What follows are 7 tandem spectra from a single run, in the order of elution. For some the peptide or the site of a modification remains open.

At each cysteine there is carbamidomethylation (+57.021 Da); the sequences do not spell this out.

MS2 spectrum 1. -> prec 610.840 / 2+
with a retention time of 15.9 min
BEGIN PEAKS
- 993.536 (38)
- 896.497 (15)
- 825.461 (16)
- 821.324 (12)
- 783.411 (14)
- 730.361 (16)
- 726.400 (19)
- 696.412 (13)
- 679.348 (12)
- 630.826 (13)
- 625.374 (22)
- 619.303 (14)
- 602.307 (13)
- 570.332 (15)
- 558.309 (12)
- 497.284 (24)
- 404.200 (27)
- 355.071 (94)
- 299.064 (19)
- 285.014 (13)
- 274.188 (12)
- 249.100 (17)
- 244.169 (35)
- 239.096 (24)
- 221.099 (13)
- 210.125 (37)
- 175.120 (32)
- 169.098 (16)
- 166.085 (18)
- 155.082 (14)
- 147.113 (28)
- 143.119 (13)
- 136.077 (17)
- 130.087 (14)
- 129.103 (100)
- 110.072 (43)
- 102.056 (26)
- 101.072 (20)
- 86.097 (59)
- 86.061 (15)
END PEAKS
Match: AK[+27.9949]PAEAPAAAAPK [tentative]; or [+27.9949]-AKPAEAPAAAAPK [speculative]
Observed mass: 1219.665 Da
Fragment ions, assuming the first: 129.10 = y1-H2O, 993.54 = y11, 210.13 = b2-H2O, 244.17 = y2, 147.11 = y1, 102.06 = imm E, 497.28 = y11 2+, 625.37 = y7, 825.46 = y9, 896.50 = y10, 130.09 = y1-NH3, 696.41 = y8

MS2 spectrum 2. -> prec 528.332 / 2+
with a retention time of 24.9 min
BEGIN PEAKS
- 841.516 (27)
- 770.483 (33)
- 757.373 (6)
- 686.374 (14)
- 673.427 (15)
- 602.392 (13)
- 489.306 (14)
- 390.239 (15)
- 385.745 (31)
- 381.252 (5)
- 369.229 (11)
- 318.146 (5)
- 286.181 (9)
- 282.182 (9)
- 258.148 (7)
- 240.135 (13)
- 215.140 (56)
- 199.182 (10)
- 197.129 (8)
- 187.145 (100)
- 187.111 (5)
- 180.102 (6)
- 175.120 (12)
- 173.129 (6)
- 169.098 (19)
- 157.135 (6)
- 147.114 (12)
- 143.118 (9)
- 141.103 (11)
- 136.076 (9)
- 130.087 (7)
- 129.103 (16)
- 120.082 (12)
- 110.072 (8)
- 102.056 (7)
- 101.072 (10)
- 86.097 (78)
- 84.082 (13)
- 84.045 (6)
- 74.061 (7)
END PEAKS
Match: TIAPALVSK[+27.9949]K [good]
Theoretical neutral mass: 1054.6386 Da; Share of listed intensity explained: 78%; Observed mass: 1054.649 Da
Fragment ions: 187.15 = a2, 86.10 = imm L/I, 215.14 = b2, 770.48 = y7, 385.75 = y7 2+, 841.52 = y8, 169.10 = internal AP, 129.10 = y1-H2O, 390.24 = y3, 673.43 = y6, 489.31 = y4, 84.08 = imm K-NH3, 240.14 = internal APA, 602.39 = y5, 147.11 = y1, 141.10 = internal AP-CO, 286.18 = b3, 282.18 = internal IAP, 197.13 = b2-H2O, 74.06 = a1, 130.09 = y1-NH3, 187.11 = internal VS, 381.25 = internal PALV

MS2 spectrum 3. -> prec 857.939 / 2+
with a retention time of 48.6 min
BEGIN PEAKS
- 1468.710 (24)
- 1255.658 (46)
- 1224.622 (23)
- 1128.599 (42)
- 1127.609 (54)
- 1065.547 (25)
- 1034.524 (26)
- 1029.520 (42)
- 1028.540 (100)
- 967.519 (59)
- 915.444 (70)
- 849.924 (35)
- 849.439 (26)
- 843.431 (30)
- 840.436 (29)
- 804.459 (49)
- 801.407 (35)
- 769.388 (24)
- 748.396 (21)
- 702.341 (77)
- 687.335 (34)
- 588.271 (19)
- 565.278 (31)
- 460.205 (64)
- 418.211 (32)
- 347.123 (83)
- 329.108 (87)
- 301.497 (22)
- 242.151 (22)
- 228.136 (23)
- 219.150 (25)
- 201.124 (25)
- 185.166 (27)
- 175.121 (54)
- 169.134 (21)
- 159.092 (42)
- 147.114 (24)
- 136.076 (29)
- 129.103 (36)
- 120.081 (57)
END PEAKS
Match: [+27.9949]-SSSGLQVLNVHFGGER [good]
Theoretical neutral mass: 1713.8434 Da; Share of listed intensity explained: 59%; Observed mass: 1713.863 Da
Fragment ions: 1028.54 = y9, 329.11 = b4-H2O, 347.12 = b4, 702.34 = y6, 915.44 = y8, 460.21 = b5, 120.08 = imm F, 1127.61 = y10, 175.12 = y1, 1255.66 = y11, 801.41 = y7, 687.34 = b7, 418.21 = y4, 565.28 = y5, 849.44 = precursor-NH3 2+, 228.14 = internal QV, 242.15 = internal LQ, 748.40 = y14-NH3 2+, 588.27 = b6

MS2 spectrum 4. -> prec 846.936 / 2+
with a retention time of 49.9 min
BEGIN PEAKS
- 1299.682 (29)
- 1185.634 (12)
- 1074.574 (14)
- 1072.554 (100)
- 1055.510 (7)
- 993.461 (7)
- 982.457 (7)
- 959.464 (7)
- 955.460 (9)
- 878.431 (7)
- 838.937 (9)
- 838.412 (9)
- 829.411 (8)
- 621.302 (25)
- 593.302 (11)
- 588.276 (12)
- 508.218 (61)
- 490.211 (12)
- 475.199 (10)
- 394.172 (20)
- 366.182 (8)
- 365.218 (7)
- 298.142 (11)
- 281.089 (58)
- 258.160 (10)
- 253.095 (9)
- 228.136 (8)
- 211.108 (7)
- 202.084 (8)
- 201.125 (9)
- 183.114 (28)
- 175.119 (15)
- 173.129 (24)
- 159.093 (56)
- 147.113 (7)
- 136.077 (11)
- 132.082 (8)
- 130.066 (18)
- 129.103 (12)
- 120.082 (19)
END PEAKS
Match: [+27.9949]-DHINLPGFSGQNPLR [speculative]
Observed mass: 1691.857 Da
Fragment ions: 1072.55 = y10, 508.22 = b4, 281.09 = b2, 1299.68 = y12, 621.30 = b5, 394.17 = b3, 120.08 = imm F, 175.12 = y1, 490.21 = b4-H2O, 1185.63 = y11, 593.30 = a5, 838.41 = precursor-NH3 2+, 253.10 = a2, 366.18 = a3, 228.14 = internal IN

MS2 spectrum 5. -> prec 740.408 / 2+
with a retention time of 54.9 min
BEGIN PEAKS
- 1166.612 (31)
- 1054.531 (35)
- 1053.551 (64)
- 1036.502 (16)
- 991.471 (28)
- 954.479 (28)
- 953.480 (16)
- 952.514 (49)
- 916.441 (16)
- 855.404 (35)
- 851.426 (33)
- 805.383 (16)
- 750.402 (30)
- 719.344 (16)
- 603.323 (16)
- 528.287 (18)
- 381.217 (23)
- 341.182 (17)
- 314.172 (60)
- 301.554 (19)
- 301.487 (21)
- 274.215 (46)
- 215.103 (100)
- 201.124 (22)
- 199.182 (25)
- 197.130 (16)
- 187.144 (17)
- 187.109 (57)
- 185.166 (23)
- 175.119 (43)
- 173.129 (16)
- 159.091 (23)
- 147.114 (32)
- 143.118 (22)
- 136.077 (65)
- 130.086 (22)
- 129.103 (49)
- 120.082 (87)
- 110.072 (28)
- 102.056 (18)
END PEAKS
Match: no reliable match
Observed mass: 1478.801 Da

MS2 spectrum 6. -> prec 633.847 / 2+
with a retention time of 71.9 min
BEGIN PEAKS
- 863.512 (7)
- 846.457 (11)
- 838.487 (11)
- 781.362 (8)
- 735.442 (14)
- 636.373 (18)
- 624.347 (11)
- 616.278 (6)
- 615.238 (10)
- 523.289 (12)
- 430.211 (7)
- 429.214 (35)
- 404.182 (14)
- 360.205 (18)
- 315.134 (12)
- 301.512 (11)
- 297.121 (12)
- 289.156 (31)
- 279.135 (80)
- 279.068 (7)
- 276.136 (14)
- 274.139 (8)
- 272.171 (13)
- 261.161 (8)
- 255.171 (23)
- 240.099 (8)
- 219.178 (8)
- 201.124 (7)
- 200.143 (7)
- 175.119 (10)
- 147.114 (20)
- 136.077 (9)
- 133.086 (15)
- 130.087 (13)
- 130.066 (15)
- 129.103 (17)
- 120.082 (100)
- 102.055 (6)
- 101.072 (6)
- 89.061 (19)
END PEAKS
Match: [+27.9949]-DLFQVIYNVK [good]
Theoretical neutral mass: 1265.6656 Da; Share of listed intensity explained: 34%; Observed mass: 1265.679 Da
Fragment ions: 120.08 = imm F, 147.11 = y1, 636.37 = y5, 129.10 = y1-H2O, 404.18 = b3, 735.44 = y6, 130.09 = y1-NH3, 523.29 = y4, 136.08 = imm Y, 101.07 = imm Q

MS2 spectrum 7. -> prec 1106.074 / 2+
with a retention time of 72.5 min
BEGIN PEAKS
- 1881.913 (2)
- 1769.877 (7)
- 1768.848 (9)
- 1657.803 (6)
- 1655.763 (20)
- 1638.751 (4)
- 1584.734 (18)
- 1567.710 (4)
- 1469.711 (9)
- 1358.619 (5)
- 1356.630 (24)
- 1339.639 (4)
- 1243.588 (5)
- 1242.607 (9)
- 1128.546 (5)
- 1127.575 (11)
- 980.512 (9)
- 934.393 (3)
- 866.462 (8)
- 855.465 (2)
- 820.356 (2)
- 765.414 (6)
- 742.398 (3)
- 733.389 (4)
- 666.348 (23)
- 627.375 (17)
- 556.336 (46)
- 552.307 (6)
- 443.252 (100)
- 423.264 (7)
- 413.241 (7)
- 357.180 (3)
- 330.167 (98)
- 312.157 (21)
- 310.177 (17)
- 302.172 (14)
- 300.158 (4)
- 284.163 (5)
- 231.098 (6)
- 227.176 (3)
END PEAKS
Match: [+27.9949]-TTVLLADINDFNTVNEIYK [good]
Theoretical neutral mass: 2210.1107 Da; Share of listed intensity explained: 91%; Observed mass: 2210.133 Da
Fragment ions: 443.25 = b4, 330.17 = b3, 556.34 = b5, 1356.63 = y11, 666.35 = y5, 312.16 = b3-H2O, 1655.76 = y14, 1584.73 = y13, 310.18 = y2, 627.38 = b6, 302.17 = a3, 1127.58 = y9, 1469.71 = y12, 980.51 = y8, 1242.61 = y10, 1768.85 = y15, 866.46 = y7, 413.24 = internal LLAD, 423.26 = y3, 765.41 = y6, 552.31 = y4, 231.10 = b2, 1638.75 = y14-NH3, 1567.71 = y13-NH3, 1339.64 = y11-NH3, 300.16 = internal LAD, 742.40 = b7, 357.18 = internal NEI, 227.18 = internal LL

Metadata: The sample was prepared from Homo sapiens. Experimental condition: material: kidney biopsy, formalin-fixed paraffin-embedded; clinical group: focal segmental glomerulosclerosis (children). The digesting enzyme was trypsin. Peptides were fragmented with HCD and the spectra were recorded on Q Exactive HF.